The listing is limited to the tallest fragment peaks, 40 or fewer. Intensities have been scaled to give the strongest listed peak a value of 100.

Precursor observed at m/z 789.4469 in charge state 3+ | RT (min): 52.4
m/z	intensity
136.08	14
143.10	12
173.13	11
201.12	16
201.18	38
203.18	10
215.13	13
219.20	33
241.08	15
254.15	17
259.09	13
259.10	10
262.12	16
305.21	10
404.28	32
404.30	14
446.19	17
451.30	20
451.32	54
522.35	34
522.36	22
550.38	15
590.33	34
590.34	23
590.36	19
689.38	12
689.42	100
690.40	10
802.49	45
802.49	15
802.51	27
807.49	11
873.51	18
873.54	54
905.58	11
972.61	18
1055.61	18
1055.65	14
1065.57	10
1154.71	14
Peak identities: 451.32: y1 +K[iTRAQ8plex]; 522.35: y2 +A; 807.49: y5 +GDI; 1065.57: y7 +EE; 404.28: b1 +[iTRAQ8plex]-V; 590.34: b3 +GE; 689.42: b4 +V; 802.49: b5 +I; 873.54: b6 +A; 972.61: b7 +V; 1055.65: b8-H2O; 1154.71: b9-H2O; 173.13: internal-VT-CO; 201.12: internal-VT; 241.08: internal-EE-H2O; 259.09: internal-EE
Candidates:
1. [iTRAQ8plex]-VGEVIAVTVEEEGDIAK[iTRAQ8plex] [very high]
Modified residues: an iTRAQ 8-plex tag on the N-terminus and an iTRAQ 8-plex tag on K17 | Chemical formula: C90[13C]14H176N24[15N]2O35 | Theoretical neutral mass: 2365.3202 Da | Precursor mass error: -0.6 ppm | Intensity explained: 49% | Source protein: Acetyltransferase component of pyruvate dehydrogenase complex (Ahy_A09g045496, A0A445BMH1) | Residues: 182-198 | Species: Arachis hypogaea | Order not fixed by the main ion series: G2-E3, T8-E10, G13-I15

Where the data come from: Material from Arachis hypogaea was analysed. Sample conditions: run type: fraction series; material: shell; extract: high-pH reversed-phase peptide fraction; itraq channels: mixed treatment conditions. Proteolytic enzyme: trypsin. MS instrument: TripleTOF 5600.